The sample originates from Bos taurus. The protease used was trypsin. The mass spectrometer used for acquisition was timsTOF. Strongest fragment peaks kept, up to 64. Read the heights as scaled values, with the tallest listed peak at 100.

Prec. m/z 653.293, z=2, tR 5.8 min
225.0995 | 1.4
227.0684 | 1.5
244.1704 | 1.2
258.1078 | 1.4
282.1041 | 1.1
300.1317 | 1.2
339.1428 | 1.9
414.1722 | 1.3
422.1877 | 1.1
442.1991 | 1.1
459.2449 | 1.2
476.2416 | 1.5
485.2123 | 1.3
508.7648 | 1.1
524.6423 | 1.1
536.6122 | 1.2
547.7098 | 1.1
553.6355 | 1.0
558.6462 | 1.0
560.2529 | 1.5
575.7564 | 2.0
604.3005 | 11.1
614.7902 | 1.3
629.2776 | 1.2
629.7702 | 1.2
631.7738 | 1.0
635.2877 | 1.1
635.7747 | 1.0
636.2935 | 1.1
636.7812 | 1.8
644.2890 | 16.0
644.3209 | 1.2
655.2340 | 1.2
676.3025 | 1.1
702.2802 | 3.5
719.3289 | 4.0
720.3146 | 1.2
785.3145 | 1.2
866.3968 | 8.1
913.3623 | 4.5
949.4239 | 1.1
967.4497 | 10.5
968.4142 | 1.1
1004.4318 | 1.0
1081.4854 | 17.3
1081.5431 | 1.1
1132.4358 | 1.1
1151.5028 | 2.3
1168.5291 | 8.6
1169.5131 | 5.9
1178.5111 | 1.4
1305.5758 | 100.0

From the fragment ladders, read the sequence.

A neutral mass of 1304.571 Da follows from the precursor at m/z 653.293 with charge 2+.

With water plus a proton (19.018) as the starting point, the y ladder from the C-terminus reads:
y(n) 476.2416: +457.2238 = an unread stretch
y(n) 604.3005: +128.0589 = Q
y(n) 719.3289: +115.0284 = D
y(n) 866.3968: +147.0679 = F
y(n) 967.4497: +101.0529 = T
y(n) 1081.4854: +114.0357 = N
y(n) 1168.5291: +87.0437 = S
From the final y ion to the full peptide (MH+): 137.05 = H

b ladder from the N-terminus, baseline proton = 1.007:
b2 225.0995: +224.0922 = maybe H + S; order not shown
b3 339.1428: +114.0433 = N
b(n) 702.2802: +363.1374 = an unread stretch

What the steps support is HSNTFDQ[gap 457.2238]; they leave the rest open.

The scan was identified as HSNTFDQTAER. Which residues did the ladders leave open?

The gap of 457.2238 is TAER, calculated 457.228.
The whole peptide comes to 1304.575 Da, against 1304.571 measured.

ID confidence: high, 99%
Fragment annotation: y4 (476.2416) | y5 (604.3005) | y6 (719.3289) | y7 (866.3968) | y8 (967.4497) | y9 (1081.4854) | y10 (1168.5291) | b2 (225.0995) | b3 (339.1428) | b6 (702.2802) | y8-H2O (949.4239) | y10-NH3 (1151.5028) | y10-H2O^2+ (575.7564) | b8-H2O (913.3623) | parent-H2O^2+ (644.2890) | parent (1305.5758)